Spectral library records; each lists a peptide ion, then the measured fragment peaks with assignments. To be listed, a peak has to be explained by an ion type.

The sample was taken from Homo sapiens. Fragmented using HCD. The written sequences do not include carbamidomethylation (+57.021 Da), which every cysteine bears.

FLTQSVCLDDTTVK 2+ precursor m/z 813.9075
120.081 593 F immonium
129.102 274 y1-H2O
147.113 275 y1
230.113 456 TQ internal
233.165 849 a2
261.159 586 b2
362.208 177 b3
448.276 242 y4
563.309 200 y5
678.329 391 y6
791.422 248 y7
951.443 895 y8
1050.511 541 y9
1119.539 282 y10-H2O
1137.544 999 y10
1248.584 238 y11-NH3
1265.595 216 y11
1366.657 285 y12
Reliability: 0.99